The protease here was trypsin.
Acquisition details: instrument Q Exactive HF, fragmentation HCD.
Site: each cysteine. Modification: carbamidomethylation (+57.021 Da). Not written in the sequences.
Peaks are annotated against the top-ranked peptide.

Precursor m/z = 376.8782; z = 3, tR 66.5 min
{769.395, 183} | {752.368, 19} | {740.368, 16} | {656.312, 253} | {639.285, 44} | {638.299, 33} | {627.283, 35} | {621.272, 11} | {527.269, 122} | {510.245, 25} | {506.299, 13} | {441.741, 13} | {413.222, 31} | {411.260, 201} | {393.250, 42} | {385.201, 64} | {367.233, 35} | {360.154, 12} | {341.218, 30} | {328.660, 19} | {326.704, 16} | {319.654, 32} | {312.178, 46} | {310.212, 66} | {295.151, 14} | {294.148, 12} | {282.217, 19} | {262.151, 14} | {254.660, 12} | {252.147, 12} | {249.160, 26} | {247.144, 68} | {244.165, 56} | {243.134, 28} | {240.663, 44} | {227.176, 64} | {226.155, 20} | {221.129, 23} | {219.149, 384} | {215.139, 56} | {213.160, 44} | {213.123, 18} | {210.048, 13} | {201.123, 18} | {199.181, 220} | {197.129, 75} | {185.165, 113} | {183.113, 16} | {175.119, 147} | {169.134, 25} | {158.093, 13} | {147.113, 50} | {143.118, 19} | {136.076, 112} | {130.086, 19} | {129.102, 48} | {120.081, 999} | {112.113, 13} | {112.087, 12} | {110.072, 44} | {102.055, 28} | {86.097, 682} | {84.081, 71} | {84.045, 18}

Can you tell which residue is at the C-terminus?
R (arginine).

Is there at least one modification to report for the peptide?
None.

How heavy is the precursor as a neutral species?
Result 1127.613 Da; calc: (m/z − 1.00728) × 3.

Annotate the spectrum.
175.119 → y1 +R
312.178 → y2 +H
413.222 → y3 +T
527.269 → y4 +N
656.312 → y5 +E
328.660 → y5++
769.395 → y6 +L
385.201 → y6++
441.741 → y7++ +I
247.144 → b2 +FV
158.093 → y1-NH3
295.151 → y2-NH3
510.245 → y4-NH3
638.299 → y5-H2O
639.285 → y5-NH3
319.654 → y5-H2O++
752.368 → y6-NH3
219.149 → a2
185.165 → int(VI-CO)
199.181 → int(IL-CO)
213.160 → int(VI)
215.139 → int(LE-CO)
227.176 → int(IL)
243.134 → int(LE)
84.045 → immonium E-H2O
86.097 → immonium L/I
102.055 → immonium E
110.072 → immonium H
112.087 → immonium R-NH3
120.081 → immonium F

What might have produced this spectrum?
FVILENTHR [99%]

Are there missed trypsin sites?
None.

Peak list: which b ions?
b2.